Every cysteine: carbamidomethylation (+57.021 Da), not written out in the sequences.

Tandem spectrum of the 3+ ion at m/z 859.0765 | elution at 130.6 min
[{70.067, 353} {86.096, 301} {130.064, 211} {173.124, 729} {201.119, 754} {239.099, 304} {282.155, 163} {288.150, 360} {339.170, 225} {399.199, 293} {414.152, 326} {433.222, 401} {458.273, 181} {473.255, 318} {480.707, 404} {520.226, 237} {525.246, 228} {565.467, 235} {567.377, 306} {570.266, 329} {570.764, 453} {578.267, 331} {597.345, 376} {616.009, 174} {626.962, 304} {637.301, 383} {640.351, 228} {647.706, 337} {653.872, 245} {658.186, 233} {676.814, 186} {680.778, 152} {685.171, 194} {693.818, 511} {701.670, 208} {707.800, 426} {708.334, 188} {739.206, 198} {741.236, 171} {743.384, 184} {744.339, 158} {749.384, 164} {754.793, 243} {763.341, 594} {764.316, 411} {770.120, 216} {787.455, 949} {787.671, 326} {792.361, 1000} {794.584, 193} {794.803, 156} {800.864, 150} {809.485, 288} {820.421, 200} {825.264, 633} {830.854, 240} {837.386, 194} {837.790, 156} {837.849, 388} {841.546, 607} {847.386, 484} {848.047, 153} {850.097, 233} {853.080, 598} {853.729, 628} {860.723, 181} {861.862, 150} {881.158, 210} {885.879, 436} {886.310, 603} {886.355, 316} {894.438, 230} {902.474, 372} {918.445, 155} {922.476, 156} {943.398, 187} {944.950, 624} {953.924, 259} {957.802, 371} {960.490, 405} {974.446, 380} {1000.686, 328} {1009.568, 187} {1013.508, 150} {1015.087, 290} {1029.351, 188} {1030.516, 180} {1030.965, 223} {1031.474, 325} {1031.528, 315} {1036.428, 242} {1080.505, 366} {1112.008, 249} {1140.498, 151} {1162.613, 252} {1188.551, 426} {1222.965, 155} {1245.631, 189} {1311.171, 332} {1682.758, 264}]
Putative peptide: SLSQVLNLMDQFMENPFLSAPR with a potassium ion in place of a proton (+37.956 Da) (unlocalised) (very low, 25%)
Neutral mass: 2574.208 Da
Annotation:
y7: 787.455
precursor-H2O+++: 853.080
y16++: 974.446
y18++: 1080.505
b3: 288.150
P immonium: 70.067
y17++ iso1: 1031.474
L/I immonium: 86.096
y17++: 1030.965
y9: 1030.516
y9-NH3: 1013.508

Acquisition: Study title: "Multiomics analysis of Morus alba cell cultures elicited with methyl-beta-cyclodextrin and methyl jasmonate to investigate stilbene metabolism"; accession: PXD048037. Organism: Morus alba. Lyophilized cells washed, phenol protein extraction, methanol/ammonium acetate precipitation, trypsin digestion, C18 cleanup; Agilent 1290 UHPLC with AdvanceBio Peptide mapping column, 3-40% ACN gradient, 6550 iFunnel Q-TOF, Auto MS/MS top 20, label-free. Sample details: material: suspension culture cells; extract: total protein, phenol extraction, tryptic digest; time: 48 h. The proteins had been digested by trypsin. Acquisition details: instrument 6550 iFunnel Q-TOF LC/MS, fragmentation CID.